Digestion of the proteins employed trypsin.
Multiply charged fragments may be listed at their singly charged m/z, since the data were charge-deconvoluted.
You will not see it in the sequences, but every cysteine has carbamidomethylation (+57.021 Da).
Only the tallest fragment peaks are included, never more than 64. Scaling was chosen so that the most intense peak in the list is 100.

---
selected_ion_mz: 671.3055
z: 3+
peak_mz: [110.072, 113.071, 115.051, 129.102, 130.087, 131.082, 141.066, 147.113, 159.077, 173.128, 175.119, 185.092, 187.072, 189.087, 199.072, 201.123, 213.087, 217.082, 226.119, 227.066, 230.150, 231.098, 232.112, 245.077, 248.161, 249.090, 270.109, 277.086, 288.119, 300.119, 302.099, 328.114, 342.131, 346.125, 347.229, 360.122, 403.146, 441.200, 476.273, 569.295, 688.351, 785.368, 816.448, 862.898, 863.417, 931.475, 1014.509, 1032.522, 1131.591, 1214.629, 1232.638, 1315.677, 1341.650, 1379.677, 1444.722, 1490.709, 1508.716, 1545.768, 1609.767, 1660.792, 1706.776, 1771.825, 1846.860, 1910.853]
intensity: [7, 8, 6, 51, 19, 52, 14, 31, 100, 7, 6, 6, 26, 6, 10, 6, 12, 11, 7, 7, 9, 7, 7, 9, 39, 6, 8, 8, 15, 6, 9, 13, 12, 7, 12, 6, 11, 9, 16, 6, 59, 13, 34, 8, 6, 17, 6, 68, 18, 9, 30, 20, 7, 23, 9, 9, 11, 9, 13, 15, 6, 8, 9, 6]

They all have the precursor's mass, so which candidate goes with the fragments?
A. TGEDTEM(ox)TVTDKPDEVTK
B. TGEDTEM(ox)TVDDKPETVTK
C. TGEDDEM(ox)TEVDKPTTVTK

Answer: A

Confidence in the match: 0.99
Identified fragments: 159.08: b2; 1032.52: y9; 688.35: y6; 131.08: a2; 129.10: y1-H2O; 248.16: y2; 816.45: y7; 147.11: y1; 1232.64: y11; 187.07: GE internal; 1379.68: y12; 1315.68: y12-CH4SO; 130.09: y1-NH3; 1131.59: y10; 931.48: y8; 476.27: y4; 1660.79: y15-CH4SO; 288.12: b3; 141.07: b2-H2O; 328.11: EDT-H2O internal; 1609.77: y14; 347.23: y3; 342.13: PDE internal; 213.09: PD internal; 1508.72: y13; 403.15: b4; 217.08: DT internal; 199.07: DT-H2O internal; 1214.63: y11-H2O; 441.20: PDEV internal; 1846.86: y17-CH4SO; 1490.71: y13-H2O; 245.08: ED internal; 1545.77: y14-CH4SO; 302.10: GED internal; 1444.72: y13-CH4SO; 230.15: y2-H2O; 270.11: b3-H2O; 862.90: y15^2; 277.09: EM(ox) internal; 173.13: TV-CO internal; 231.10: TE internal; 346.13: EDT internal; 227.07: ED-H2O internal; 1910.85: y17; 249.09: M(ox)T internal; 1706.78: y15-H2O; 185.09: PD-CO internal; 1014.51: y9-H2O; 189.09: DT-CO internal; 201.12: TV internal